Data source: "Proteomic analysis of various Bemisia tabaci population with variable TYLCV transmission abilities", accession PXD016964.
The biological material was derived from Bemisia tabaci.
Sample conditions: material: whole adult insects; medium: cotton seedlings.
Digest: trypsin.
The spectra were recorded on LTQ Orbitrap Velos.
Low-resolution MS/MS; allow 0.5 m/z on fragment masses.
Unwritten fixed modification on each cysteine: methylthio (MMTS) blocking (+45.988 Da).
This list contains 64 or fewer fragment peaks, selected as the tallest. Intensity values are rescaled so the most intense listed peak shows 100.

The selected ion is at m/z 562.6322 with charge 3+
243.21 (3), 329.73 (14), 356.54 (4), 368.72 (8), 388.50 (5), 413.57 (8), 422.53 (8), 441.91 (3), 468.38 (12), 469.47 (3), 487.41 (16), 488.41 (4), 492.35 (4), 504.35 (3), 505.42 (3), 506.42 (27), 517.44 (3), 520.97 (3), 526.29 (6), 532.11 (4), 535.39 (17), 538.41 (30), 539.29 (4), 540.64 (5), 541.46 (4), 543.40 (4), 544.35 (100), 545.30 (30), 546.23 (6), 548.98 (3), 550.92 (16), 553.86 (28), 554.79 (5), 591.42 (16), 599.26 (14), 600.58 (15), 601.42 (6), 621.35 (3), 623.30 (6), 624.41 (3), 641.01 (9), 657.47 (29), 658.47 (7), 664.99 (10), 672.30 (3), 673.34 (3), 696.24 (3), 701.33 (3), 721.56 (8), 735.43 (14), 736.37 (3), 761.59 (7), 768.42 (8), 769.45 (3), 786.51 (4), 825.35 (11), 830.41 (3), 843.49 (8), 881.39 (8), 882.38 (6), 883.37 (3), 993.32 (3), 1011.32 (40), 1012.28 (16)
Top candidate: EDLKMPEGELGVQLK, very strong, 99%
Modifications: none; Monoisotopic mass: 1684.8706 Da; Share of listed intensity explained: 48%; Bonds covered: 7 of 14; Source protein: Eukaryotic translation initiation factor 5A (BEMITA_LOCUS852, A0A9P0A196); Position in protein: 112-126; Organism: Bemisia tabaci; Precursor neutral mass: 1684.875 Da; Order not fixed by the main ion series: E1-D2, K4-M5, P6-G8, V12-K15
Explained peaks:
y2-NH3	243.21
b4-H2O	468.38
b4-H2O iso1	469.47
y4	487.41
y4 iso1	488.41
b9-H2O++	506.42
y10++	535.39
y5	544.35
y5 iso1	545.30
b11-H2O++	591.42
b5-H2O	599.26
b11++	600.58
b12-H2O++	641.01
y6	657.47
y6 iso1	658.47
y12++	664.99
y13++	721.56
y7	786.51